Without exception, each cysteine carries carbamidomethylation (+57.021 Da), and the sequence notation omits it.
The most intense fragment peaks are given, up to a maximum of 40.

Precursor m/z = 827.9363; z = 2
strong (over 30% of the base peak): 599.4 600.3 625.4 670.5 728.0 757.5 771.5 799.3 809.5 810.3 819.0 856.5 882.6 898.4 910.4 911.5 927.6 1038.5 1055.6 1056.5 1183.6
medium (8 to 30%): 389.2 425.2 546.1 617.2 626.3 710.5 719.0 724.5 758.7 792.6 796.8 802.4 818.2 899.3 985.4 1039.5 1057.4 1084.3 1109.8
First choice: AEEAAQQAVSAPLIEK
Confidence: almost certain
Mods: none
Theoretical neutral mass: 1653.8574 Da
Mass error: +0.4 ppm
Cleavages seen: 10 of 15
Protein: Uncharacterized protein (KP509_27G011800, A0A8T2RDW1)
Organism: Ceratopteris richardii
Measured neutral mass: 1653.858 Da
Stretches of unproven order: E3-A5, P12-L13, I14-K16
Matched peaks: 389.2 y3, 599.4 y5, 670.5 y6, 719.0 y14-18^2+, 728.0 y14^2+, 757.5 y7, 758.7 y7 M+1, 792.6 y15^2+, 799.3 b8, 819.0 prec-18^2+, 856.5 y8, 898.4 b9, 899.3 b9 M+1, 927.6 y9, 985.4 b10, 1038.5 b11-18, 1055.6 y10, 1056.5 b11, 1057.4 b11 M+1, 1183.6 y11

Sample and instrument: The sample was sourced from Ceratopteris richardii. The sample: run type: fraction series; material: frond extract; extract: native extract, size exclusion chromatography. The digest was prepared with trypsin. Run on Orbitrap Fusion. Fragment tolerance: 0.5 m/z.